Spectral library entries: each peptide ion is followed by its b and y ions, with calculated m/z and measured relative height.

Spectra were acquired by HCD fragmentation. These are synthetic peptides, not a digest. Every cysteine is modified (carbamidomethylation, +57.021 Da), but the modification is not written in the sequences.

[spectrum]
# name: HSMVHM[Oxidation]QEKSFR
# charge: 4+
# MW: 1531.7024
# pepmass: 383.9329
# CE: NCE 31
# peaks
175.119 = 316 y1
205.113 = 54 y3^2+
225.098 = 226 b2
269.161 = 25 y4^2+
296.637 = 267 b5^2+
322.187 = 288 y2
356.139 = 197 b3
360.175 = 52 y8^3+
370.154 = 125 b6^2+
393.198 = 17 y9^3+
397.711 = 19 y6^2+
409.219 = 999 y3
434.184 = 75 b7^2+
455.207 = 349 b4
465.888 = 22 y11^3+
471.229 = 69 y7^2+
537.314 = 174 y4
539.759 = 130 y8^2+
589.293 = 46 y9^2+
592.266 = 75 b5
666.357 = 102 y5
739.301 = 18 b6
794.416 = 63 y6

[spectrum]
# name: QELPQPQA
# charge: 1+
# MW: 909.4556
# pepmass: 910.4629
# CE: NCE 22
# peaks
258.108 = 10 b2
315.166 = 459 y3
371.193 = 76 b3
443.225 = 12 y4
468.245 = 25 b4
540.278 = 999 y5
596.304 = 353 b5
653.362 = 112 y6
693.357 = 20 b6
821.415 = 81 b7

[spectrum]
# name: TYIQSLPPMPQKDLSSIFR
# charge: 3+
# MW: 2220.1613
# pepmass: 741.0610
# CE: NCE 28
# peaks
175.119 = 20 y1
265.118 = 231 b2
378.202 = 53 b3
506.261 = 25 b4
593.293 = 23 b5
595.830 = 60 y10^2+
609.336 = 46 y5
661.350 = 8 y11^2+
706.377 = 25 b6
709.877 = 48 y12^2+
722.420 = 27 y6
758.403 = 999 y13^2+
814.945 = 81 y14^2+
837.446 = 26 y7
858.461 = 262 y15^2+
922.490 = 200 y16^2+
979.032 = 133 y17^2+
1190.653 = 30 y10
1515.799 = 18 y13

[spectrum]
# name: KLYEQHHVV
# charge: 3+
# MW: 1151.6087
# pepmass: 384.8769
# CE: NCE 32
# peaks
118.086 = 999 y1
217.155 = 225 y2
242.186 = 61 b2
354.214 = 631 y3
405.250 = 106 b3
456.222 = 311 y7^2+
468.738 = 130 b7^2+
491.272 = 275 y4
512.764 = 117 y8^2+
534.292 = 199 b4
619.331 = 144 y5
662.351 = 89 b5
748.374 = 353 y6
799.410 = 893 b6
911.437 = 215 y7

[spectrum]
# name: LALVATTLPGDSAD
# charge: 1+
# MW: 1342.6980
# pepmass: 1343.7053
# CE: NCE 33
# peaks
185.128 = 85 b2
205.082 = 10 y2
292.114 = 7 y3
298.213 = 255 b3
397.281 = 164 b4
407.141 = 10 y4
464.162 = 19 y5
468.318 = 128 b5
561.215 = 999 y6
569.366 = 31 b6
670.413 = 42 b7
674.299 = 140 y7
775.347 = 4 y8
783.497 = 10 b8

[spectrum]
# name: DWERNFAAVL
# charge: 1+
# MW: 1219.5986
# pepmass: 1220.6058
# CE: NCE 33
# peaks
132.102 = 9 y1
302.114 = 103 b2
431.156 = 52 b3
587.257 = 203 b4
701.300 = 85 b5
790.457 = 286 y7
848.369 = 49 b6
990.443 = 74 b8
1089.511 = 139 b9
1105.579 = 999 y9

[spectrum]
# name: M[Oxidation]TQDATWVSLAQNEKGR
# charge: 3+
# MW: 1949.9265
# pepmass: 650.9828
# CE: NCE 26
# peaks
175.119 = 62 y1
232.140 = 123 y2
249.090 = 464 b2
302.164 = 19 y5^2+
360.235 = 117 y3
366.193 = 19 y6^2+
377.149 = 148 b3
401.712 = 128 y7^2+
458.254 = 98 y8^2+
489.278 = 54 y4
492.176 = 88 b4
501.770 = 497 y9^2+
551.304 = 464 y10^2+
563.213 = 51 b5
603.321 = 159 y5
644.344 = 601 y11^2+
664.261 = 95 b6
694.868 = 640 y12^2+
730.386 = 519 y13^2+
731.379 = 394 y6
787.900 = 977 y14^2+
802.417 = 511 y7
850.340 = 39 b7
851.929 = 999 y15^2+
888.915 = 19 b16^2+
902.453 = 364 y16^2+
915.501 = 166 y8
1002.533 = 572 y9
1036.440 = 27 b9
1101.601 = 146 y10
1287.680 = 68 y11

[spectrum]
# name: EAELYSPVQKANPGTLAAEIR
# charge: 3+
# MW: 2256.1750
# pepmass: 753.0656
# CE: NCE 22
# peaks
175.119 = 25 y1
201.087 = 100 b2
288.203 = 77 y2
330.130 = 435 b3
336.706 = 9 y6^2+
417.246 = 42 y3
443.214 = 260 b4
464.267 = 724 y9^2+
488.283 = 138 y4
521.288 = 84 y10^2+
559.320 = 244 y5
573.295 = 30 b10^2+
606.277 = 234 b5
608.814 = 94 b11^2+
620.854 = 61 y12^2+
665.836 = 195 b12^2+
672.404 = 136 y6
684.883 = 63 y13^2+
693.309 = 142 b6
714.362 = 16 b13^2+
734.418 = 27 y14^2+
742.873 = 20 b14^2+
773.452 = 81 y7
782.944 = 875 y15^2+
793.396 = 43 b15^2+
826.460 = 999 y16^2+
830.473 = 94 y8
849.938 = 14 b16^2+
885.457 = 21 b17^2+
889.430 = 35 b8
907.992 = 649 y17^2+
927.526 = 447 y9
964.534 = 208 y18^2+
1017.489 = 23 b9
1029.055 = 77 y19^2+
1041.569 = 64 y10
1112.606 = 23 y11
1216.621 = 37 b11
1240.701 = 8 y12
1330.664 = 119 b12